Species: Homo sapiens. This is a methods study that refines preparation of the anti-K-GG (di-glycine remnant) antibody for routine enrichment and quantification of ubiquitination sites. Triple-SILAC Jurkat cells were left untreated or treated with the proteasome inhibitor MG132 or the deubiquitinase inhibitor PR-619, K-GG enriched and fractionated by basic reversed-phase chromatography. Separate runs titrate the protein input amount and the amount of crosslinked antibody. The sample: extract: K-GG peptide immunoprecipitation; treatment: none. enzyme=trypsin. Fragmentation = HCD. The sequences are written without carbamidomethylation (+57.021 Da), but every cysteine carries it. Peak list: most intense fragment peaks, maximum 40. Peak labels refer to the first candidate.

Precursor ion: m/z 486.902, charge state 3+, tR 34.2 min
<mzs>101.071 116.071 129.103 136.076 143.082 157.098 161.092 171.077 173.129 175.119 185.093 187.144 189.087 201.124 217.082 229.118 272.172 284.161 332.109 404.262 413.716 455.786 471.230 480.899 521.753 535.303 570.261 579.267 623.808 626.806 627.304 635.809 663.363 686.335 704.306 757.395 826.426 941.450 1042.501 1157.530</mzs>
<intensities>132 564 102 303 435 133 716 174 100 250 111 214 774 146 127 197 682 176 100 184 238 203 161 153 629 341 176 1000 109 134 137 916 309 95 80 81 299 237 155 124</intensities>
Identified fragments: [(175.119, "y1 +R"), (404.262, "y3 +TK"), (535.303, "y4 +M"), (663.363, "y5 +Q"), (826.426, "y6 +Y"), (413.716, "y6^2+"), (941.450, "y7 +D"), (471.230, "y7^2+"), (1042.501, "y8 +T"), (521.753, "y8^2+"), (1157.530, "y9 +D"), (579.267, "y9^2+"), (635.809, "y10^2+ +L"), (686.335, "y11^2+ +T"), (189.087, "b2 +ST"), (570.261, "y9-H2O^2+"), (626.806, "y10-H2O^2+"), (171.077, "b2-H2O"), (284.161, "b3-H2O"), (161.092, "a2"), (480.899, "precursor-H2O^3+"), (201.124, "int. LD-CO"), (217.082, "int. DT"), (229.118, "int. LD"), (332.109, "int. DTD"), (101.071, "immonium Q"), (136.076, "immonium Y"), (627.304, "y10-H2O^2+ isotope")]
Top candidate: STLDTDYQMTKR [99%]
Modifications: none; Molecular formula: C60H99N17O23S; Intensity explained: 75%; Protein: Adenosine deaminase (ADA, P00813); Protein positions: 302-313; Measured neutral mass: 1457.684 Da; Stretches of unproven order: T10-K11